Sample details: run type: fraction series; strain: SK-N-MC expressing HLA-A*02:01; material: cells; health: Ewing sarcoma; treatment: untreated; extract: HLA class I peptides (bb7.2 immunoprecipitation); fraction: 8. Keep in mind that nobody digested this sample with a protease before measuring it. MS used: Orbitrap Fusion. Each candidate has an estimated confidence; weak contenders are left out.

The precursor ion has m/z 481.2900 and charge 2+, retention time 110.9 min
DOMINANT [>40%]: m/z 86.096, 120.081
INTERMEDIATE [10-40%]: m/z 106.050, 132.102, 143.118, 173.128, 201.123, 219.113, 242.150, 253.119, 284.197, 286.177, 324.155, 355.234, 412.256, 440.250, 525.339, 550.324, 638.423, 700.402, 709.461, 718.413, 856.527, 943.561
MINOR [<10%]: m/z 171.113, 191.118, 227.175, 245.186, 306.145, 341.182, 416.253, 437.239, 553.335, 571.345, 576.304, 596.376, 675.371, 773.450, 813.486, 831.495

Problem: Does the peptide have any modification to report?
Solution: None to report.

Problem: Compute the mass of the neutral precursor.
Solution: Result 960.565 Da; calc: (m/z − 1.00728) × 2.

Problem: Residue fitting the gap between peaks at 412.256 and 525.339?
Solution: Spacing 113.083 -> leucine or isoleucine (L/I), residue mass 113.084.

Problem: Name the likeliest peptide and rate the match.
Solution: {"GLLQLLAFS": "secure, 99%"}

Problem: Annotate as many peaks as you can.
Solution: 106.050: y_1 | 253.119: y_2 | 324.155: y_3 | 437.239: y_4 | 550.324: y_5 | 171.113: b_2 | 284.197: b_3 | 412.256: b_4 | 525.339: b_5 | 638.423: b_6 | 709.461: b_7 | 856.527: b_8 | 306.145: y_3-H2O | 773.450: y_7-H2O | 143.118: a_2 | 191.118: int. AF-CO | 219.113: int. AF | 227.175: int. LL | 242.150: int. LQ | 355.234: int. LLQ | 86.096: L/I immonium | 120.081: F immonium

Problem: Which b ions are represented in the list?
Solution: b2, b3, b4, b5, b6, b7 and b8.

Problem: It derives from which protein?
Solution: Laminin subunit beta-1 (LAMB1, P07942), residues 2 to 10.

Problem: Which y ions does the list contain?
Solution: y1, y2, y3, y4 and y5.

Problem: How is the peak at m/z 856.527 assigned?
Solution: Identity of m/z 856.527: b_8 - the first 8 residues (GLLQLLAF), charge 1+.